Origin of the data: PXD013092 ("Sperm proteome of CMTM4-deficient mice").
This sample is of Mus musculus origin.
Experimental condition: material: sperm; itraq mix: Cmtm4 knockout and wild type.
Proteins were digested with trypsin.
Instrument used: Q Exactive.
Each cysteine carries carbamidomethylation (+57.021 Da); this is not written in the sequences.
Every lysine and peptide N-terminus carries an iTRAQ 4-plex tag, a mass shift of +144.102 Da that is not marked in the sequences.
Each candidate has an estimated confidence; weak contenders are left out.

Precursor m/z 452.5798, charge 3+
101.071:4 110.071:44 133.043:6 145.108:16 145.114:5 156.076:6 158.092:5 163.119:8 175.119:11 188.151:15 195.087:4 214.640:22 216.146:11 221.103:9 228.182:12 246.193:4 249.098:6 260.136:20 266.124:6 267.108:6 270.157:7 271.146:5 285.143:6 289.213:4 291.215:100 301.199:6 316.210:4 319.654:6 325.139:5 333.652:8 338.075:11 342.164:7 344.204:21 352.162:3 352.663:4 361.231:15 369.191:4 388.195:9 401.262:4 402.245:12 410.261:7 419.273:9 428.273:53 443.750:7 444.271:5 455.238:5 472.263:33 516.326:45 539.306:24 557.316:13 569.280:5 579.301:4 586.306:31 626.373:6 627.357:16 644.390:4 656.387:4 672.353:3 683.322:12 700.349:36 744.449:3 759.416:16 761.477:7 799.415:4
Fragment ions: 291.215 is y1 +K, 428.273 is y2 +H, 214.640 is y2 2+, 557.316 is y3 +E, 656.387 is y4 +V, 216.146 is b1 +A, 344.204 is b2 +Q, 472.263 is b3 +Q, 586.306 is b4 +N, 700.349 is b5 +N, 799.415 is b6 +V, 410.261 is y2-H2O, 539.306 is y3-H2O, 270.157 is y3-H2O 2+, 455.238 is b3-NH3, 569.280 is b4-NH3, 683.322 is b5-NH3, 188.151 is a1, 316.210 is a2, 444.271 is a3, 672.353 is a5, 249.098 is internal EH-H2O, 267.108 is internal EH, 101.071 is imm. Q, 110.071 is imm. H, 145.108 is whole tag
Sequence: AQQNNVEHK
ID confidence: almost certain
Could also be: none found
Modified residues: only the fixed ones; Share of listed intensity explained: 61%; From protein: Small ribosomal subunit protein eS7 (Rps7, P62082); Measured neutral mass: 1354.718 Da